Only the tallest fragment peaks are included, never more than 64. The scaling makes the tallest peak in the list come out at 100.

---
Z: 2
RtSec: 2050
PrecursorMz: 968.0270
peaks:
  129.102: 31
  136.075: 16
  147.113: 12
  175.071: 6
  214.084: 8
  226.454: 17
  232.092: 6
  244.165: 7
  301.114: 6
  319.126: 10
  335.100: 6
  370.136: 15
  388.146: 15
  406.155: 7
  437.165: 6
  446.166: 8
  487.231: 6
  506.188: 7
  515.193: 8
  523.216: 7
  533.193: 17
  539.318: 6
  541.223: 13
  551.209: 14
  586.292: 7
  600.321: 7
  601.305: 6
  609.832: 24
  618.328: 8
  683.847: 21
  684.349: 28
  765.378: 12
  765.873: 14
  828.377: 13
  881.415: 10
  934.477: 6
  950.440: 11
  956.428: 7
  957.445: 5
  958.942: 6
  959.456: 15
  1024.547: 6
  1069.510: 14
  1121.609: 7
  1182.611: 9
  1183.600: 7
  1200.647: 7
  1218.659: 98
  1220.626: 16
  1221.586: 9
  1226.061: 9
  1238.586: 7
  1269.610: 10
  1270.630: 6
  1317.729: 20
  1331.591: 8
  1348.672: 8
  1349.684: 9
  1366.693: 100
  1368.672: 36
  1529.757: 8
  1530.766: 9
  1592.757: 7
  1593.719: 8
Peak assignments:
1218.659	y12+
129.102	y1-H2O+
609.832	y12++
1317.729	y13+
147.113	y1+
618.328	b6+
1121.609	y11+
1200.647	y12-H2O+
600.321	b6-H2O+
1024.547	y10+
601.305	b6-NH3+
487.231	b5-H2O+
Sequence: GQATFIVPPGTHGLVQGQK
Certainty: fairly confident
Modified residues: none | Formula: C87H139N25O25 | Theoretical neutral mass: 1934.0374 Da | Share of listed intensity explained: 27%

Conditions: Experimental condition: organism: Mycobacterium smegmatis; material: cell lysate immunoprecipitate; treatment: anti-FLAG pull-down; time: 12 h growth. Digestion of the proteins employed trypsin. Note that the data were acquired on orbitrap with HCD fragmentation.